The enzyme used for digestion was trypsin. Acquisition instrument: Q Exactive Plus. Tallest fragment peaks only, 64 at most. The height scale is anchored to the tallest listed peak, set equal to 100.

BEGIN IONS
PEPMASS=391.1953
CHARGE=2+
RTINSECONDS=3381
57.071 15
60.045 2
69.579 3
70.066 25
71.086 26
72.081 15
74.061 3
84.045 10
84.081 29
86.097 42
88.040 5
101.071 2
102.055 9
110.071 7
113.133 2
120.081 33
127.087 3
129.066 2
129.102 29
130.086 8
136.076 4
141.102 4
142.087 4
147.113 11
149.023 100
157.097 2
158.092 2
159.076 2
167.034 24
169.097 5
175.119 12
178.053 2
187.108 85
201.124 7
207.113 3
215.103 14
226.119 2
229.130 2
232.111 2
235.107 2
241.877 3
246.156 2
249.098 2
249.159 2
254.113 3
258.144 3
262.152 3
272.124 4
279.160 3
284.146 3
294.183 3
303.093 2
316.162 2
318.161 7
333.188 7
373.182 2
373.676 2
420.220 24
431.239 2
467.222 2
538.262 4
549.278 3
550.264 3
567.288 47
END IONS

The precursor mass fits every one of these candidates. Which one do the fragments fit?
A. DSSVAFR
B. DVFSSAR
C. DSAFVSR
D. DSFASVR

B
b and y ions matched in the spectrum: 1 for A, 7 for B, 2 for C and 1 for D.

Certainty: strong
Fragment annotation:
| m/z | ion |
|---|---|
| 60.045 | imm(S) |
| 72.081 | imm(V) |
| 88.040 | a1 |
| 120.081 | imm(F) |
| 158.092 | y1-NH3 |
| 175.119 | y1 |
| 187.108 | a2 |
| 215.103 | b2 |
| 229.130 | y2-NH3 |
| 246.156 | y2 |
| 284.146 | y5++ |
| 316.162 | y3-NH3 |
| 333.188 | y3 |
| 420.220 | y4 |
| 549.278 | y5-H2O |
| 550.264 | y5-NH3 |
| 567.288 | y5 |